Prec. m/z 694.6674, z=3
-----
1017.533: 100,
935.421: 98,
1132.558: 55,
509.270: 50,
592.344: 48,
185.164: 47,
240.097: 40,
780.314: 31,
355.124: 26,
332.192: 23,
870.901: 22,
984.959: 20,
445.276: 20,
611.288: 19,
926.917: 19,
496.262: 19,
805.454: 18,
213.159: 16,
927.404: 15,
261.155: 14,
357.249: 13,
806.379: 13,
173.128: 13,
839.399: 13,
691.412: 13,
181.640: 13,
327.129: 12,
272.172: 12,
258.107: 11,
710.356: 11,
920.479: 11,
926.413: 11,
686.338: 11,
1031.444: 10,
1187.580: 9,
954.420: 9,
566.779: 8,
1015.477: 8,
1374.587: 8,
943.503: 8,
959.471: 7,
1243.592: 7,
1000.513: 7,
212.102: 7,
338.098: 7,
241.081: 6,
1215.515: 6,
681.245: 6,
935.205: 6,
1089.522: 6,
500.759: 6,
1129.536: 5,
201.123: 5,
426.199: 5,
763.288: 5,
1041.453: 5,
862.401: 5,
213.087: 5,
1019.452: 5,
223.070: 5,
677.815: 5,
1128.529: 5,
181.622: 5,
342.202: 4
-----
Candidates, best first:
- LVEEMREQLDEVDSHPR [secure]
Elemental formula: C86H140N26O32S; Calculated mass: 2080.9848 Da; Matched intensity: 34%; Measured neutral mass: 2080.980 Da; Order not shown by the fragments: M5-Q8, S14-H15, P16-R17
Assignments: 935.421 = y15++, 185.164 = a2, 870.901 = y14++, 984.959 = y16++, 611.288 = y5, 926.917 = y15-H2O++ M+1, 496.262 = y4, 213.159 = b2, 806.379 = y13++, 839.399 = y7, 272.172 = y2, 710.356 = y6, 926.413 = y15-H2O++, 954.420 = y8, 1015.477 = b8, 1243.592 = b10, 677.815 = b11-H2O++, 342.202 = b3
Likely also present: EQDPDNVFLANK (2+, m/z 695.34): 258.107 = b2, 261.155 = y2, 332.192 = y3, 445.276 = y4, 592.344 = y5, 691.412 = y6, 805.454 = y7, 920.479 = y8, 1017.533 = y9, 1132.558 = y10

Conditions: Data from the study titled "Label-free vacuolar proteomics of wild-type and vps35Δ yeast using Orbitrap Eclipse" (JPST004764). The analysed material came from Saccharomyces cerevisiae. Sample conditions: strain: BY4741; material: isolated vacuoles; genotype: vps35 deletion; time: stationary phase. The digest was prepared with trypsin. Mass spectrometer: Orbitrap Eclipse. Fragmentation method: HCD.